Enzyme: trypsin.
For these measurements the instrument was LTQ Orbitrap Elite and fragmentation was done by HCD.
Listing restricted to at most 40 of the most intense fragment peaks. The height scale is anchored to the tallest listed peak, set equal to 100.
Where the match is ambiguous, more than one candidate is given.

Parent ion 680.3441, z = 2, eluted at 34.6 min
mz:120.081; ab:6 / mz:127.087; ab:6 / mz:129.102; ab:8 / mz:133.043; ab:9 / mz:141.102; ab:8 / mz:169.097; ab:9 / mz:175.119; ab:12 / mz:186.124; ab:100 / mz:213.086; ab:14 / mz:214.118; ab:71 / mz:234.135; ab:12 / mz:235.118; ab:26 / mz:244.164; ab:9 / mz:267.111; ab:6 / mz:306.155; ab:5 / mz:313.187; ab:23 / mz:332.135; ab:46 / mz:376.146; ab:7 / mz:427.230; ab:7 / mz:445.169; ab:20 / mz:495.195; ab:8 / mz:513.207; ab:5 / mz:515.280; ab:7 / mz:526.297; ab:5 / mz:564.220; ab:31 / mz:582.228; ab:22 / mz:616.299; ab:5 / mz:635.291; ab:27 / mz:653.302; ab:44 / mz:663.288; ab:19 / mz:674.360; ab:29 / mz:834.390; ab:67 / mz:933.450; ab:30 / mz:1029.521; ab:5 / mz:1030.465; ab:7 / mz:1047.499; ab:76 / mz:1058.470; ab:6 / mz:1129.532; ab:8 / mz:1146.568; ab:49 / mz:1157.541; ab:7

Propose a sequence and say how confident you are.
NVVNVC(cam)GNQSIR
Estimated confidence: 0.99
Other contenders: none in contention

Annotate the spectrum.
y1 175.119 | y6 674.360 | y7 834.390 | y8 933.450 | y9 1047.499 | y10 1146.568 | b2 214.118 | b3 313.187 | b4 427.230 | b5 526.297 | y9-NH3 1030.465 | y10-NH3 1129.532 | a2 186.124 | immonium C(cam) 133.043

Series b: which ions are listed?
b2, b3, b4 and b5.

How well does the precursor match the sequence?
The calculated m/z comes out at 680.3435, for an error of +0.9 ppm.